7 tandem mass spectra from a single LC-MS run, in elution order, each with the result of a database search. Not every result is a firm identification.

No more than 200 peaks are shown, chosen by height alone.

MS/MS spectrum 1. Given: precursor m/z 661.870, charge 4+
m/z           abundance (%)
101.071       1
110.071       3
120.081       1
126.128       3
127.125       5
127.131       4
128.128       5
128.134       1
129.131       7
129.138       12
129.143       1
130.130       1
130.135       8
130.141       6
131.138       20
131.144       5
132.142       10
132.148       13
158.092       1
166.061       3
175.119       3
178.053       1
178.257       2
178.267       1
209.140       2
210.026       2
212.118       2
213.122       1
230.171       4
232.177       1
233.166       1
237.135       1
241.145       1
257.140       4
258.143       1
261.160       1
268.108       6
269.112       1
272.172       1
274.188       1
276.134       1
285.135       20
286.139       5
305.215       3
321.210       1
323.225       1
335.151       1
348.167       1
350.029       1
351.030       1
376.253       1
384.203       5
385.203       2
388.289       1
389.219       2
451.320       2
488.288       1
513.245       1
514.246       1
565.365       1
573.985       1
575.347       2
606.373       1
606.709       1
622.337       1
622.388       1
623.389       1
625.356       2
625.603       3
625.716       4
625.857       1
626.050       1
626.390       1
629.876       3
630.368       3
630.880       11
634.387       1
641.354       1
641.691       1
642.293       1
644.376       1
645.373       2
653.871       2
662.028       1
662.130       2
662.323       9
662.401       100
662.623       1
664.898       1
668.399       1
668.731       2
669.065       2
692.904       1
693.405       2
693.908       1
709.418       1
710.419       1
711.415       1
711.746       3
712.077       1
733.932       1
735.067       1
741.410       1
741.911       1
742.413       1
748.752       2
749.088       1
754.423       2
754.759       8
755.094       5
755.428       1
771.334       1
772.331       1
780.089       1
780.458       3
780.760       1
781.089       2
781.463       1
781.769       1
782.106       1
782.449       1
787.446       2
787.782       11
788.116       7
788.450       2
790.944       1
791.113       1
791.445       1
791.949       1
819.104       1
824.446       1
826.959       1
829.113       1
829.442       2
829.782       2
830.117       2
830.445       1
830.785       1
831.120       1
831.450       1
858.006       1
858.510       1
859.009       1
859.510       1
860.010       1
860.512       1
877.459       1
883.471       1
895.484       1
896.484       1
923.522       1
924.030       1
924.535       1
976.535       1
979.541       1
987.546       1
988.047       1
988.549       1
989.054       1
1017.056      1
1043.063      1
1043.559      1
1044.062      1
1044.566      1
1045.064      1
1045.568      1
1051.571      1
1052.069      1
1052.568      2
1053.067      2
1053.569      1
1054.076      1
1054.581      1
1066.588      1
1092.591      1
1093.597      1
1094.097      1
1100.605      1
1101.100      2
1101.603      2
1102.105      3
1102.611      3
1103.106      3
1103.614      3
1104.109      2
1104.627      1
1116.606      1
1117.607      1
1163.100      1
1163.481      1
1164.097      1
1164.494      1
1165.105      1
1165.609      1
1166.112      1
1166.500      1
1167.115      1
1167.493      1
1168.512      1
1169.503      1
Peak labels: [(451.320, "y1"), (565.365, "y2"), (622.388, "y3"), (709.418, "y4"), (780.458, "y5"), (895.484, "y6"), (692.904, "y8++"), (606.373, "y9+++"), (668.399, "y11+++"), (711.415, "y12+++"), (754.423, "y13+++"), (787.446, "y14+++"), (285.135, "b2"), (384.203, "b3"), (513.245, "b4"), (642.293, "b5"), (771.334, "b6"), (622.337, "b11+++"), (257.140, "a2"), (110.071, "imm. H"), (120.081, "imm. F"), (305.215, "cleaved tag"), (126.128, "reporter ion"), (127.125, "reporter ion"), (127.131, "reporter ion"), (128.128, "reporter ion"), (128.134, "reporter ion"), (129.131, "reporter ion"), (129.138, "reporter ion"), (129.143, "reporter ion"), (130.130, "reporter ion"), (130.135, "reporter ion"), (130.141, "reporter ion"), (131.138, "reporter ion"), (131.144, "reporter ion"), (132.142, "reporter ion"), (132.148, "reporter ion"), (258.143, "a2 isotope"), (286.139, "b2 isotope"), (385.203, "b3 isotope"), (514.246, "b4 isotope"), (606.709, "y9+++ isotope"), (623.389, "y3 isotope"), (668.731, "y11+++ isotope"), (669.065, "y11+++ 2nd isotope"), (693.405, "y8++ isotope"), (693.908, "y8++ 2nd isotope"), (710.419, "y4 isotope"), (772.331, "b6 isotope"), (781.463, "y5 isotope"), (896.484, "y6 isotope")]
First choice: FHVEEEGK[+304.2071]GK[+304.2071]DASGNK[+304.2071] (99%)
Residues the ladder does not order: F1-H2, G9-K10

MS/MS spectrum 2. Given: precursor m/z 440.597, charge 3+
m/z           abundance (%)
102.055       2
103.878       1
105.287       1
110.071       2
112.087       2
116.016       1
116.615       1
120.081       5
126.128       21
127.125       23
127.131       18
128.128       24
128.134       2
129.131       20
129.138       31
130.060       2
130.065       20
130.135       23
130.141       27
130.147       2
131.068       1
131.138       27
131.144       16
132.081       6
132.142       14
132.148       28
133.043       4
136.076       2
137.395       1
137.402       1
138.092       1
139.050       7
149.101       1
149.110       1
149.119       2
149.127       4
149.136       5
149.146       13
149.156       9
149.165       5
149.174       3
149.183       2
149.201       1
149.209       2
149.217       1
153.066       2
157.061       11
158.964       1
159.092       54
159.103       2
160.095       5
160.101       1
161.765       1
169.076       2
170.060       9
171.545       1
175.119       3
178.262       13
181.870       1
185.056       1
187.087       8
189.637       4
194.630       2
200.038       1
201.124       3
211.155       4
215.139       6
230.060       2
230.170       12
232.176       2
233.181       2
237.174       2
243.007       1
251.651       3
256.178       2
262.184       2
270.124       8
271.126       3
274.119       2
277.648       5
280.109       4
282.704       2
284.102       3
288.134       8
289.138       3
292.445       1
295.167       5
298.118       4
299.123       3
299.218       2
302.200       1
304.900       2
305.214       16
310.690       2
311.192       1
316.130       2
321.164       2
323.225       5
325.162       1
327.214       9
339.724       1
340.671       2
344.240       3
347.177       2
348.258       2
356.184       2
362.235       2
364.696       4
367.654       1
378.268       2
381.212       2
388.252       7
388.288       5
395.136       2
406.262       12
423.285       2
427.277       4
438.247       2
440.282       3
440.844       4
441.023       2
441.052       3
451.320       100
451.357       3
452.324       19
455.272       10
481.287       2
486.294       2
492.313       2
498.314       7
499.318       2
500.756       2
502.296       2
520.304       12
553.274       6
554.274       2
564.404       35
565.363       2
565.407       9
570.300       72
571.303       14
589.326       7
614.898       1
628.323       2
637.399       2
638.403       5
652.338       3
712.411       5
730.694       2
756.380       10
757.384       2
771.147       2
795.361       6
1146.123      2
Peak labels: [(451.320, "y1"), (564.404, "y2"), (282.704, "y2++"), (256.178, "b2"), (327.214, "b3"), (455.272, "b4"), (570.300, "b5"), (756.380, "b6"), (120.081, "b2-NH3++"), (438.247, "b4-NH3"), (553.274, "b5-NH3"), (299.218, "a3"), (427.277, "a4"), (112.087, "imm. R-NH3"), (159.092, "imm. W"), (305.214, "cleaved tag"), (126.128, "reporter ion"), (127.125, "reporter ion"), (127.131, "reporter ion"), (128.128, "reporter ion"), (128.134, "reporter ion"), (129.131, "reporter ion"), (129.138, "reporter ion"), (130.135, "reporter ion"), (130.141, "reporter ion"), (130.147, "reporter ion"), (131.138, "reporter ion"), (131.144, "reporter ion"), (132.142, "reporter ion"), (132.148, "reporter ion"), (160.095, "imm. W isotope"), (452.324, "y1 isotope"), (554.274, "b5-NH3 isotope"), (565.407, "y2 isotope"), (571.303, "b5 isotope"), (757.384, "b6 isotope")]
First choice: RVAQDWLK[+304.2071] (98%)
Residues the ladder does not order: R1-V2

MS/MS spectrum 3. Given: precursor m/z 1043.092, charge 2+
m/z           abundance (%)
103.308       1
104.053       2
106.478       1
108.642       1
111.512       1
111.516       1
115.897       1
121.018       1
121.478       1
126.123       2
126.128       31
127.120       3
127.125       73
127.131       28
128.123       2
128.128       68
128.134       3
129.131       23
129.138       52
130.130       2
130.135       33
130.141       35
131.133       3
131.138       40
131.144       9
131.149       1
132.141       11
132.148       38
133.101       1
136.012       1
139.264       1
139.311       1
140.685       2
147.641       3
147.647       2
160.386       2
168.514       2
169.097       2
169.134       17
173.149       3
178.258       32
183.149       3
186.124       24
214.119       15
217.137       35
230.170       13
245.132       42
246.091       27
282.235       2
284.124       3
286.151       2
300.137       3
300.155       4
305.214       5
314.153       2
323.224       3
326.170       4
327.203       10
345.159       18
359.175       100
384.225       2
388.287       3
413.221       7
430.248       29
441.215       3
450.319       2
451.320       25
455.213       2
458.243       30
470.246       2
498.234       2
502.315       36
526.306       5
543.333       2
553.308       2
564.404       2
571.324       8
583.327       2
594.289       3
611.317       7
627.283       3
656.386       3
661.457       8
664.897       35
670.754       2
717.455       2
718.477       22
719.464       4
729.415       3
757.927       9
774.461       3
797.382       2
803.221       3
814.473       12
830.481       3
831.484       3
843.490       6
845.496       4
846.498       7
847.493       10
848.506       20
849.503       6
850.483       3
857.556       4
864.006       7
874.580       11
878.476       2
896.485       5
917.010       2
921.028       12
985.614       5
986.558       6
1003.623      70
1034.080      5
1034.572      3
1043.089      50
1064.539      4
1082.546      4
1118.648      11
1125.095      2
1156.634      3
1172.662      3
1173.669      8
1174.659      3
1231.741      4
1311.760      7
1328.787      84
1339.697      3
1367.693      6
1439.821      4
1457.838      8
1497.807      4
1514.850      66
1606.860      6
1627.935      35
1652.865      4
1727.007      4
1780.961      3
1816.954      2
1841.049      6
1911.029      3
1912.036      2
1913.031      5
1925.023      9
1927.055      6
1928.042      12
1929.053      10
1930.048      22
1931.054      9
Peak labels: [(451.320, "y1"), (564.404, "y2"), (661.457, "y3"), (718.477, "y4"), (874.580, "y5"), (1003.623, "y6"), (1118.648, "y7"), (1231.741, "y8"), (1328.787, "y9"), (664.897, "y9++"), (1457.838, "y10"), (729.415, "y10++"), (1514.850, "y11"), (757.927, "y11++"), (1627.935, "y12"), (814.473, "y12++"), (1727.007, "y13"), (864.006, "y13++"), (1841.049, "y14"), (921.028, "y14++"), (245.132, "b2"), (359.175, "b3"), (458.243, "b4"), (571.324, "b5"), (1082.546, "b10"), (1367.693, "b12"), (857.556, "y5-NH3"), (985.614, "y6-H2O"), (1311.760, "y9-NH3"), (656.386, "y9-NH3++"), (1439.821, "y10-H2O"), (441.215, "b4-NH3"), (611.317, "b6-NH3"), (1064.539, "b10-H2O"), (217.137, "a2"), (430.248, "a4"), (543.333, "a5"), (1339.697, "a12"), (1034.080, "precursor-H2O++"), (1043.089, "precursor++"), (186.124, "int(NV-CO)"), (214.119, "int(NV)"), (246.091, "int(MN)"), (284.124, "int(GEP)"), (286.151, "int(ER)"), (300.155, "int(IGE)"), (326.170, "int(PID)"), (327.203, "int(NVI)"), (345.159, "int(MNV)"), (384.225, "int(NVIG)"), (455.213, "int(EPID)"), (104.053, "imm. M"), (305.214, "cleaved tag"), (126.123, "reporter ion"), (126.128, "reporter ion"), (127.120, "reporter ion"), (127.125, "reporter ion"), (127.131, "reporter ion"), (128.123, "reporter ion"), (128.128, "reporter ion"), (128.134, "reporter ion"), (129.131, "reporter ion"), (129.138, "reporter ion"), (130.130, "reporter ion"), (130.135, "reporter ion"), (130.141, "reporter ion"), (131.133, "reporter ion"), (131.138, "reporter ion"), (131.144, "reporter ion"), (131.149, "reporter ion"), (132.141, "reporter ion"), (132.148, "reporter ion")]
First choice: IMNVIGEPIDERGPIK[+304.2071] (99%)
Residues the ladder does not order: I1-M2

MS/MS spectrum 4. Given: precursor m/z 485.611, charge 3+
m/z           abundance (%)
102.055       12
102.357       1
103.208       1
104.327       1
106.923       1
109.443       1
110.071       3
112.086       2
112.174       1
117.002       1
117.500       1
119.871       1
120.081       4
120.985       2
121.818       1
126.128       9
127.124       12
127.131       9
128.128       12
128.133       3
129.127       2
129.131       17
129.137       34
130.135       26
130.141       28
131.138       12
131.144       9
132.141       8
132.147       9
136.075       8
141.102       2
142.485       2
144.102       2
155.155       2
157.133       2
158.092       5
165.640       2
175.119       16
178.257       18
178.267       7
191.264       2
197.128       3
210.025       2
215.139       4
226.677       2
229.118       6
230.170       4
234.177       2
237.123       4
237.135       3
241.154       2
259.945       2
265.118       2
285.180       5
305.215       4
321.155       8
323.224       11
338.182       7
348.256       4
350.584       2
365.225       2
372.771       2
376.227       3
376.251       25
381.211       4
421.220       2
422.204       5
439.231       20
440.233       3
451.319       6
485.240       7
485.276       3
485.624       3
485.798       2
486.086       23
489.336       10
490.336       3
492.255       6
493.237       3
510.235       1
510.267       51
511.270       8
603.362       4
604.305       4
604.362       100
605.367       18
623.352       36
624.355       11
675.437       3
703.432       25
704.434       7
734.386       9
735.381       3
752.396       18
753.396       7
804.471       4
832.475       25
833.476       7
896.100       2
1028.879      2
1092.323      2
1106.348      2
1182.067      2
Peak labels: [(175.119, "y1"), (338.182, "y2"), (439.231, "y3"), (510.267, "y4"), (623.352, "y5"), (752.396, "y6"), (376.251, "b1"), (489.336, "b2"), (604.362, "b3"), (703.432, "b4"), (832.475, "b5"), (158.092, "y1-NH3"), (321.155, "y2-NH3"), (421.220, "y3-H2O"), (422.204, "y3-NH3"), (492.255, "y4-H2O"), (493.237, "y4-NH3"), (734.386, "y6-H2O"), (348.256, "a1"), (675.437, "a4"), (229.118, "int(LD)"), (237.123, "int(TY-CO)"), (265.118, "int(TY)"), (102.055, "imm. E"), (112.086, "imm. R-NH3"), (136.075, "imm. Y"), (305.215, "cleaved tag"), (126.128, "reporter ion"), (127.124, "reporter ion"), (127.131, "reporter ion"), (128.128, "reporter ion"), (128.133, "reporter ion"), (129.127, "reporter ion"), (129.131, "reporter ion"), (129.137, "reporter ion"), (130.135, "reporter ion"), (130.141, "reporter ion"), (131.138, "reporter ion"), (131.144, "reporter ion"), (132.141, "reporter ion"), (132.147, "reporter ion"), (440.233, "y3 isotope"), (490.336, "b2 isotope"), (511.270, "y4 isotope"), (605.367, "b3 isotope"), (624.355, "y5 isotope"), (704.434, "b4 isotope"), (753.396, "y6 isotope"), (833.476, "b5 isotope")]
First choice: [+304.2071]-ALDVEIATYR (99%)
Residues the ladder does not order: none

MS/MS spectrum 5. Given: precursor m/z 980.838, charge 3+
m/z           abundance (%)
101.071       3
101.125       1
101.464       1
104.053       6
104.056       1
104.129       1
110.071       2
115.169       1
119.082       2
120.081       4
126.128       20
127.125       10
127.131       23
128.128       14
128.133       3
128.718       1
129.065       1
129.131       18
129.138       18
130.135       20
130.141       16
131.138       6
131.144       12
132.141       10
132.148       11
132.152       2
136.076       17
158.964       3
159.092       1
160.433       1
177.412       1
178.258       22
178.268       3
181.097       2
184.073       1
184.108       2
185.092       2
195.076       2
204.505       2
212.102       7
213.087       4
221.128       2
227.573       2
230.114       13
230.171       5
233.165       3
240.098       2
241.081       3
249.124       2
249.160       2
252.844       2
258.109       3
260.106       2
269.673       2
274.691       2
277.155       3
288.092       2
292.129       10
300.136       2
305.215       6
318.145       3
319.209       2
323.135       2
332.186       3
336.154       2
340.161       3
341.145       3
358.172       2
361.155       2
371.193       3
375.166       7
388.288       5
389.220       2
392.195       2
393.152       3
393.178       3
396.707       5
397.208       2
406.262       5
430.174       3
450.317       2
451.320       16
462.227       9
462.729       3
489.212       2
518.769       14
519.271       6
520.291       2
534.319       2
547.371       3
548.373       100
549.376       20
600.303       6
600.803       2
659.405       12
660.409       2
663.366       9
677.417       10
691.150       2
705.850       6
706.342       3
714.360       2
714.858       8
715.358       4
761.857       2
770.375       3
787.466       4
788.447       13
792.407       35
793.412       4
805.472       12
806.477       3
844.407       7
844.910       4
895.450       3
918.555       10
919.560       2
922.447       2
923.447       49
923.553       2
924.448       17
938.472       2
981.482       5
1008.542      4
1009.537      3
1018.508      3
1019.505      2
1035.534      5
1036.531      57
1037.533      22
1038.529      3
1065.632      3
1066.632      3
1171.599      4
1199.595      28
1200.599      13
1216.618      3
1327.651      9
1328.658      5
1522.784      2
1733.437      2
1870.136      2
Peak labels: [(451.320, "y1"), (548.373, "y2"), (274.691, "y2++"), (677.417, "y3"), (805.472, "y4"), (918.555, "y5"), (1065.632, "y6"), (406.262, "b1"), (534.319, "b2"), (663.366, "b3"), (792.407, "b4"), (923.447, "b5"), (1036.531, "b6"), (1199.595, "b7"), (1327.651, "b8"), (659.405, "y3-H2O"), (787.466, "y4-H2O"), (788.447, "y4-NH3"), (895.450, "a5"), (1008.542, "a6"), (1171.599, "a7"), (212.102, "int(QT-H2O)"), (221.128, "int(TF-CO)"), (230.114, "int(QT)"), (249.124, "int(TF)"), (249.160, "int(LY-CO)"), (258.109, "int(QQ[+0.9840])"), (260.106, "int(QM)"), (277.155, "int(LY)"), (292.129, "int(YQ)"), (318.145, "int(STF-H2O)"), (336.154, "int(STF)"), (340.161, "int(QTQ-H2O)"), (358.172, "int(QTQ)"), (361.155, "int(TQM)"), (371.193, "int(IQE)"), (375.166, "int(YQT-H2O)"), (389.220, "int(FIQ)"), (393.178, "int(YQT)"), (489.212, "int(QTQM)"), (101.071, "imm. Q"), (104.053, "imm. M"), (120.081, "imm. F"), (136.076, "imm. Y"), (305.215, "cleaved tag"), (126.128, "reporter ion"), (127.125, "reporter ion"), (127.131, "reporter ion"), (128.128, "reporter ion"), (128.133, "reporter ion"), (129.131, "reporter ion"), (129.138, "reporter ion"), (130.135, "reporter ion"), (130.141, "reporter ion"), (131.138, "reporter ion"), (131.144, "reporter ion"), (132.141, "reporter ion"), (132.148, "reporter ion"), (132.152, "reporter ion"), (549.376, "y2 isotope"), (660.409, "y3-H2O isotope"), (793.412, "b4 isotope"), (806.477, "y4 isotope"), (919.560, "y5 isotope"), (924.448, "b5 isotope"), (1009.537, "a6 isotope"), (1037.533, "b6 isotope"), (1038.529, "b6 2nd isotope"), (1066.632, "y6 isotope"), (1200.599, "b7 isotope"), (1328.658, "b8 isotope")]
First choice: [+304.2071]-TQQ[+0.9840]EMLYQTQMSTFIQEPK[+304.2071] (90%); else [+304.2071]-TQ[+0.9840]QEMLYQTQMSTFIQEPK[+304.2071] (10%)
Residues the ladder does not order: T9-T13

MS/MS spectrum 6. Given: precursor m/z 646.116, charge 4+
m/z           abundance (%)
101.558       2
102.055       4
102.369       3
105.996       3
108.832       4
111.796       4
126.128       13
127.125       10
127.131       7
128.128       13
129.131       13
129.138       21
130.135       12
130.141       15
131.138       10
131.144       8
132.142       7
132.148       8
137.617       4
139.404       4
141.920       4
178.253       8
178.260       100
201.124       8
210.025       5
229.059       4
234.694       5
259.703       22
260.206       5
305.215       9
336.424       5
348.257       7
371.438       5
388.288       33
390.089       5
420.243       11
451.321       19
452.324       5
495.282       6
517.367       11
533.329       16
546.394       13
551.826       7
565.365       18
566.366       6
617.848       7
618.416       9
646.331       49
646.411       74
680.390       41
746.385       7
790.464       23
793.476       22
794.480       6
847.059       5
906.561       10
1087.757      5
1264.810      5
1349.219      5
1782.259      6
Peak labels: [(451.321, "y1"), (565.365, "y2"), (680.390, "y3"), (793.476, "y4"), (906.561, "y5"), (546.394, "b2"), (790.464, "b4"), (551.826, "b8++"), (746.385, "b11++"), (102.055, "imm. E"), (305.215, "cleaved tag"), (126.128, "reporter ion"), (127.125, "reporter ion"), (127.131, "reporter ion"), (128.128, "reporter ion"), (129.131, "reporter ion"), (129.138, "reporter ion"), (130.135, "reporter ion"), (130.141, "reporter ion"), (131.138, "reporter ion"), (131.144, "reporter ion"), (132.142, "reporter ion"), (132.148, "reporter ion"), (452.324, "y1 isotope"), (566.366, "y2 isotope"), (794.480, "y4 isotope")]
First choice: K[+304.2071]IEDLGAAMEEALILDNK[+304.2071] (90%); else [+304.2071]-KIEDLGAAMEEALILDNK[+304.2071] (10%)
Residues the ladder does not order: K1-I2, E3-D4, L5-A8, M9-E11, A12-L13

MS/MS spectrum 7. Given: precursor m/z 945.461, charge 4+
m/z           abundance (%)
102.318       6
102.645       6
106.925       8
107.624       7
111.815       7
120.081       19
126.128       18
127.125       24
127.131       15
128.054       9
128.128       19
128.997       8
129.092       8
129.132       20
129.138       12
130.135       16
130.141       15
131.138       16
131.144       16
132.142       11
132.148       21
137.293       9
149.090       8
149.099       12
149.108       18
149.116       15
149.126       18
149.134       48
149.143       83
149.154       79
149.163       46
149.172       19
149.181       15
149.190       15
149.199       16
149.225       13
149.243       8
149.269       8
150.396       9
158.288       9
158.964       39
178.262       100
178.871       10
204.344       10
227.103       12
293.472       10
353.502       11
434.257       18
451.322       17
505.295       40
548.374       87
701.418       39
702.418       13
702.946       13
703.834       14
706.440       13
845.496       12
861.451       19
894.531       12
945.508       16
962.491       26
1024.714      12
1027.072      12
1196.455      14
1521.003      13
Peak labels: [(451.322, "y1"), (548.374, "y2"), (706.440, "y4"), (894.531, "y6"), (434.257, "b1"), (505.295, "b2"), (701.418, "b4"), (861.451, "b5"), (962.491, "b6"), (120.081, "imm. F"), (126.128, "reporter ion"), (127.125, "reporter ion"), (127.131, "reporter ion"), (128.128, "reporter ion"), (129.132, "reporter ion"), (129.138, "reporter ion"), (130.135, "reporter ion"), (130.141, "reporter ion"), (131.138, "reporter ion"), (131.144, "reporter ion"), (132.142, "reporter ion"), (132.148, "reporter ion"), (702.418, "b4 isotope")]
First choice: [+304.2071]-EAPVC[+57.0215]TPESMSSEDMLFM[+15.9949]LYTSGSTGTPK[+304.2071] isolated at M+1 (40%); else [+304.2071]-EAPVC[+57.0215]TPESMSSEDM[+15.9949]LFMLYTSGSTGTPK[+304.2071] isolated at M+1 (40%); else [+304.2071]-EAPVC[+57.0215]TPESM[+15.9949]SSEDMLFMLYTSGSTGTPK[+304.2071] isolated at M+1 (10%); else another sequence or form (10%)

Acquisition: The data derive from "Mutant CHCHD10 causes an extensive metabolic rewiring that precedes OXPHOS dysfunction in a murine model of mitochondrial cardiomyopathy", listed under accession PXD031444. Species: Mus musculus. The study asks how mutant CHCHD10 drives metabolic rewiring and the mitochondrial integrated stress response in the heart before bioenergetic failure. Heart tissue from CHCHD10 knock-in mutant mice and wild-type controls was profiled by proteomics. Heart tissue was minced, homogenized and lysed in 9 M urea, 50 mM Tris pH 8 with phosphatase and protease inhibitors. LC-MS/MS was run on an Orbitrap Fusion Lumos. The sample: material: heart. The protease here was trypsin. Which instrument and fragmentation? Orbitrap Fusion Lumos and HCD.